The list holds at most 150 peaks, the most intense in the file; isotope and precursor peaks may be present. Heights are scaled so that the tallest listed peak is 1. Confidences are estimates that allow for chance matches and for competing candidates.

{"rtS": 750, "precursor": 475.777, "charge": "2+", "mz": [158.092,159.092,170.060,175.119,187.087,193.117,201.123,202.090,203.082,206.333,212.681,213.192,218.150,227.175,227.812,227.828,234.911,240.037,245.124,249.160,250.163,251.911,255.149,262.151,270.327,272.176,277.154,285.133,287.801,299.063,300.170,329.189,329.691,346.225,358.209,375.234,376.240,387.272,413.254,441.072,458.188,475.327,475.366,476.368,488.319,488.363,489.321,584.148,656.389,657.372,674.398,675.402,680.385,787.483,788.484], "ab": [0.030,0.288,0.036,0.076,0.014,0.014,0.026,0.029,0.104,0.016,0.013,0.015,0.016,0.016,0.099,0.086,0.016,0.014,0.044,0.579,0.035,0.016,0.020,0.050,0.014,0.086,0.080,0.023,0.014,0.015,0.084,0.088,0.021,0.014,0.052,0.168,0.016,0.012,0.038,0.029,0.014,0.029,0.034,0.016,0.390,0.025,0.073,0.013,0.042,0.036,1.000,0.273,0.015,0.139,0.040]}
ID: YLWLLSR
Certainty: high
Modified residues: none; Share of listed intensity explained: 83%
Matched peaks: 158.092 is y1-NH3, 159.092 is imm W, 175.119 is y1, 201.123 is internal-LS, 227.175 is internal-LL, 245.124 is y2-NH3, 249.160 is a2, 250.163 is a2 13C, 262.151 is y2, 272.176 is internal-LW-CO, 277.154 is b2, 300.170 is internal-LW, 329.189 is y5-NH3^2, 329.691 is y5-NH3^2 13C, 358.209 is y3-NH3, 375.234 is y3, 376.240 is y3 13C, 413.254 is internal-LWL, 488.319 is y4, 489.321 is y4 13C, 656.389 is y5-H2O, 657.372 is y5-NH3, 674.398 is y5, 675.402 is y5 13C, 787.483 is y6, 788.484 is y6 13C

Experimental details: Enzyme: trypsin. Instrument | Orbitrap Exploris 240.